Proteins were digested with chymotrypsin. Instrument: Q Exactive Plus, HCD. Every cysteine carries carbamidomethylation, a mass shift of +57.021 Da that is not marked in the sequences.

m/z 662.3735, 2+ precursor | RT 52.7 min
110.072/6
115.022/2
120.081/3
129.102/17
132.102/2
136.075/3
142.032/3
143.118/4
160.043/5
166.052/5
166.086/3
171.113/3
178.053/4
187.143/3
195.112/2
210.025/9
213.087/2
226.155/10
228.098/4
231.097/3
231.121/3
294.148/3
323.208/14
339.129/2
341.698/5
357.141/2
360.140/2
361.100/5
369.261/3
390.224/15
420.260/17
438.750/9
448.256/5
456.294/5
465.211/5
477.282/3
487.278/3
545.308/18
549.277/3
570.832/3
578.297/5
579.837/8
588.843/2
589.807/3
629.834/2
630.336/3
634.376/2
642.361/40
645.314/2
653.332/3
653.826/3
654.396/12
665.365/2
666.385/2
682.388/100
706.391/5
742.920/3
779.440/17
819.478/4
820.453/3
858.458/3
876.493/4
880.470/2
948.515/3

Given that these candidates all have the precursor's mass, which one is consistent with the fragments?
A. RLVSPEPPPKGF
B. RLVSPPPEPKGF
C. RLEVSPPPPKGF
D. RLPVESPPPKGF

Candidate A: RLVSPEPPPKGF. Tally of matched b and y ions: 14 for A, 8 for B, 12 for C and 12 for D.

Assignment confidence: confident, 99%
Identified fragments:
120.081	F immonium
166.086	y1
195.112	internal PP
226.155	internal PK
323.208	internal PPK
341.698	b6^2
369.261	b3
390.224	b7^2
420.260	internal PPPK
438.750	b8^2
448.256	y4
456.294	b4
477.282	internal PPPKG
487.278	b9^2
545.308	y5
570.832	b11-H2O^2
579.837	b11^2
642.361	y6
654.396	a6
665.365	b6-NH3
682.388	b6
779.440	b7
876.493	b8